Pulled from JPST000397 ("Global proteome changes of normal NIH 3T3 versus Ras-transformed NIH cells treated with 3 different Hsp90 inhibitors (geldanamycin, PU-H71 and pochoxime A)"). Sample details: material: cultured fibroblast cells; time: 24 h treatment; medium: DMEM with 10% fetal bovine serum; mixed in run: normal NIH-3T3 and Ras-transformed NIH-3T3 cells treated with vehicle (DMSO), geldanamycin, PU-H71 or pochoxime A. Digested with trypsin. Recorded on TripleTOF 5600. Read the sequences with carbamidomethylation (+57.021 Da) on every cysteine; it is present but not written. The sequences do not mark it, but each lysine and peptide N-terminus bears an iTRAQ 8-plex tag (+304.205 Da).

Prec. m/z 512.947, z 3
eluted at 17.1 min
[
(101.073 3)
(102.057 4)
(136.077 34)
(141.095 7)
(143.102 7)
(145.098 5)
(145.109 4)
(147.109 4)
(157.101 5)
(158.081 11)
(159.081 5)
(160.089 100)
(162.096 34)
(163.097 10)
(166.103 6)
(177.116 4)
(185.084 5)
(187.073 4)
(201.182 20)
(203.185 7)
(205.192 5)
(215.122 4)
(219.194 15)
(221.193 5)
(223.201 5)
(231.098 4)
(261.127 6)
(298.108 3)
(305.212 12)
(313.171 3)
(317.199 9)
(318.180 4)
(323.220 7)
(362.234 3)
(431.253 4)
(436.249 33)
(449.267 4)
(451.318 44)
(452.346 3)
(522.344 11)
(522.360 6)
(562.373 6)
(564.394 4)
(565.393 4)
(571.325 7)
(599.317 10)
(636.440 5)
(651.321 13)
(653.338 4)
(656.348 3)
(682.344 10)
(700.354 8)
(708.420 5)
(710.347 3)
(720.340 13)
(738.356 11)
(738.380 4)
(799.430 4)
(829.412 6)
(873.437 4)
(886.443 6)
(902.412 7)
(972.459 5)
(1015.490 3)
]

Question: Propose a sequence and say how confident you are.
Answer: MYTEGEAK (confidence 0.90)

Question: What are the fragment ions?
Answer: 136.077 -> immonium Y, 305.212 -> tag ion, 317.199 -> y3-H2O²⁺, 436.249 -> b1, 451.318 -> y1, 522.360 -> y2, 571.325 -> a2, 599.317 -> b2, 682.344 -> b3-H2O, 700.354 -> b3, 708.420 -> y4, 829.412 -> b4, 886.443 -> b5, 1015.490 -> b6

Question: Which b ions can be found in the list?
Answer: b1, b2, b3, b4, b5 and b6.

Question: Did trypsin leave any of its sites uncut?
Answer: No, none.